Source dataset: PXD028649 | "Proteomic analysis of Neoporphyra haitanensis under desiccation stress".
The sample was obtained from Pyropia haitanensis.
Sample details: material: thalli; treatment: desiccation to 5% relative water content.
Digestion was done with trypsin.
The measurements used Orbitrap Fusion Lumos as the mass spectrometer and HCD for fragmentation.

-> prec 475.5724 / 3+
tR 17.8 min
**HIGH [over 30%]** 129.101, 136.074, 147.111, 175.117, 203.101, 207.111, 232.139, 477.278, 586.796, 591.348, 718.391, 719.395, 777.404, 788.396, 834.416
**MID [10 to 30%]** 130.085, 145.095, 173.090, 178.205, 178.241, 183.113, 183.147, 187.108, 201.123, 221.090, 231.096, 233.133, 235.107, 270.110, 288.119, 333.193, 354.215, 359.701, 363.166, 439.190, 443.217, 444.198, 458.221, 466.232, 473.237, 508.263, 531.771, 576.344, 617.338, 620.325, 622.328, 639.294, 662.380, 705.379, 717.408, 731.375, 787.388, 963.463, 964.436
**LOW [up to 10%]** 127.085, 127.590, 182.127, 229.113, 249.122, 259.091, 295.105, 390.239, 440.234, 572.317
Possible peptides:
* SFQVEEEVSSKR (confident, 99%)
Elemental formula: C60H97N17O23
Monoisotopic mass: 1423.6943 Da
Precursor mass error: +0.7 ppm
Bond coverage: 9 of 11
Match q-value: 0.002
Measured neutral mass: 1423.695 Da
Order taken from the database: S1-F2, S10-K11
Fragment assignments: {"175.117": "y1", "187.108": "y3-NH3²⁺", "207.111": "a2", "235.107": "b2", "363.166": "b3", "390.239": "y3", "473.237": "y8-H2O²⁺", "477.278": "y4", "531.771": "y9²⁺", "576.344": "y5", "586.796": "y10-H2O²⁺", "705.379": "y6", "834.416": "y7", "963.463": "y8"}